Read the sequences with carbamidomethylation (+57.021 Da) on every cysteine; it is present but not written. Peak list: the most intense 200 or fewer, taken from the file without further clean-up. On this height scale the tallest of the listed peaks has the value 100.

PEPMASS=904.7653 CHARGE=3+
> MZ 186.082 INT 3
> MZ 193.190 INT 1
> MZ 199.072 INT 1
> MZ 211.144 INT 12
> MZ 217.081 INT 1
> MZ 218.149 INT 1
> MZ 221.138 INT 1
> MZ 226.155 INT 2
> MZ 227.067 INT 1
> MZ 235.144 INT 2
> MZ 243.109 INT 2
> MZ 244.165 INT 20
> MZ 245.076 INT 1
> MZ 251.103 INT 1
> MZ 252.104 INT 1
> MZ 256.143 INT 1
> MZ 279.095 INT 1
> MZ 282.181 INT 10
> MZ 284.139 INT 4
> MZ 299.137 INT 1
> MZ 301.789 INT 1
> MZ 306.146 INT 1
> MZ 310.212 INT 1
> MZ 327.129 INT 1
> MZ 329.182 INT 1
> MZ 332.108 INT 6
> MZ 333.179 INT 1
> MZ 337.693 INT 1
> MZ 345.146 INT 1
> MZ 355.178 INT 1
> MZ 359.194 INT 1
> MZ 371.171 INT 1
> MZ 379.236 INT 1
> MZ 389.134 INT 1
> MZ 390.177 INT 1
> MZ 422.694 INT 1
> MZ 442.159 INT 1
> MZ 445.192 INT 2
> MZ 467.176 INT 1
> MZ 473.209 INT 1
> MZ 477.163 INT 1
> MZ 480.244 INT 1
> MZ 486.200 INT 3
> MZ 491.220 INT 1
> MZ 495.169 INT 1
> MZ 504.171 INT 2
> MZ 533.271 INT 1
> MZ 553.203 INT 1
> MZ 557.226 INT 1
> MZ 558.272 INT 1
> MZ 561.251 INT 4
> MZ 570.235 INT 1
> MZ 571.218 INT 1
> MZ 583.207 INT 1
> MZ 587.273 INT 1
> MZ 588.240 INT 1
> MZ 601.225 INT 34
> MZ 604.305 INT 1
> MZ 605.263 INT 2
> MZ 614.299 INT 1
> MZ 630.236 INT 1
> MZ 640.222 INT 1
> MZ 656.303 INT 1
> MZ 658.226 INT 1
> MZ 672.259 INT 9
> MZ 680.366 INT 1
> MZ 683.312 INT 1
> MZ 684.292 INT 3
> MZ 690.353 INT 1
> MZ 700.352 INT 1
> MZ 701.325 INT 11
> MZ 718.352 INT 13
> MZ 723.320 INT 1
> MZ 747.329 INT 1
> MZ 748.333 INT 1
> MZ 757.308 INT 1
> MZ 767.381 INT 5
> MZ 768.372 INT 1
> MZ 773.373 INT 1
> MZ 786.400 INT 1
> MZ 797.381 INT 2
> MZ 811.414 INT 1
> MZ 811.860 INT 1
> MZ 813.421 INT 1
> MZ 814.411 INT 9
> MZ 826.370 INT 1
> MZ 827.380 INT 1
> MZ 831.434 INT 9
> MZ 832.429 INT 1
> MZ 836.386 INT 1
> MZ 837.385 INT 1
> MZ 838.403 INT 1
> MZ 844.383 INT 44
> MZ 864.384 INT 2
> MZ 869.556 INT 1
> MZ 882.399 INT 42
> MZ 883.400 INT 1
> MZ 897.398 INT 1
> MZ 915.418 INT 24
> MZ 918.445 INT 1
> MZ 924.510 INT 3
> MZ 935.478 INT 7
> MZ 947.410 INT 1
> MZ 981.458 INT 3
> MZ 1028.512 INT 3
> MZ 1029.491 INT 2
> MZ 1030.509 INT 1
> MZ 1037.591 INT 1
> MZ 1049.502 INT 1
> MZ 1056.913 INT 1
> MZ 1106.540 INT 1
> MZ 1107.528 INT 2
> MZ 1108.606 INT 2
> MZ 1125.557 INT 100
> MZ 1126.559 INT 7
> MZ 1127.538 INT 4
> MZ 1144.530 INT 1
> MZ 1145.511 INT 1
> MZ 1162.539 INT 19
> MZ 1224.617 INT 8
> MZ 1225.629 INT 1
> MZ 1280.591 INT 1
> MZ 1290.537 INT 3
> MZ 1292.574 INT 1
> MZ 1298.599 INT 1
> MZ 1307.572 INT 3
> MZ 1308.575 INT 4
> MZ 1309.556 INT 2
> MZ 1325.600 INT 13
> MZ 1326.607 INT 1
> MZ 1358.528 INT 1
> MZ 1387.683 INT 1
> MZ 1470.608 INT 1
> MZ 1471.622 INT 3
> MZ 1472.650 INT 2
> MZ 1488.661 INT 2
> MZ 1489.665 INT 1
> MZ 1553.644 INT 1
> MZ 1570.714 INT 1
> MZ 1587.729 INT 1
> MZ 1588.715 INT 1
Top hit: NAGFTNIISEDYYVPLAPWSDDPK
ID confidence: 0.99
Modifications: none | Molecular formula: C125H178N28O40 | Theoretical neutral mass: 2711.2755 Da | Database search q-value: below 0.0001 | Protein: Methyltransferase (SMACR_09744, A0A8S8ZB57) | Protein positions: 279-302 | Measured neutral mass: 2711.274 Da
What each peak is: 244.165 y2 +PK, 359.194 y3 +D, 561.251 y5 +SD, 747.329 y6 +W, 844.383 y7 +P, 422.694 y7²⁺, 915.418 y8 +A, 1028.512 y9 +L, 1125.557 y10 +P, 1224.617 y11 +V, 1387.683 y12 +Y, 243.109 b3 +NAG, 390.177 b4 +F, 491.220 b5 +T, 605.263 b6 +N, 718.352 b7 +I, 831.434 b8 +I, 1162.539 b11 +SED, 1325.600 b12 +Y, 1488.661 b13 +Y, 1587.729 b14 +V, 226.155 y2-H2O, 826.370 y7-H2O, 604.305 y11-NH3²⁺, 473.209 b5-H2O, 588.240 b6-NH3, 701.325 b7-NH3, 813.421 b8-H2O, 814.411 b8-NH3, 1029.491 b10-H2O, 1144.530 b11-H2O, 1145.511 b11-NH3, 1308.575 b12-NH3, 1471.622 b13-NH3, 1570.714 b14-NH3, 690.353 a7, 199.072 internal SE-H2O, 211.144 internal PL, 217.081 internal SE, 227.067 internal ED-H2O, 245.076 internal ED, 251.103 internal DY-CO, 256.143 internal PW-CO, 279.095 internal DY, 282.181 internal PLA, 284.139 internal PW, 306.146 internal GFT, 310.212 internal VPL, 329.182 internal TNI, 332.108 internal SED, 355.178 internal APW, 371.171 internal PWS, 379.236 internal PLAP, 442.159 internal DYY, 445.192 internal ISED, 486.200 internal PWSD, 495.169 internal SEDY, 504.171 internal WSDD, 601.225 internal PWSDD, 252.104 internal DY-CO iso1, 748.333 y6 iso1, 827.380 y7-H2O iso1, 1126.559 y10 iso1, 1225.629 y11 iso1, 1326.607 b12 iso1, 1489.665 b13 iso1

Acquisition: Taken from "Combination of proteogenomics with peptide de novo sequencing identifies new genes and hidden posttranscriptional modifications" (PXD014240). The sample was prepared from Sordaria macrospora. Recorded for this sample: strain: R19027 (wild type); genotype: wild type; genome: PRJNA391581; material: mycelium; time: 7 days; medium: BMM liquid medium; method: trypsin digestion, pH 8. Protein digestion was performed with trypsin.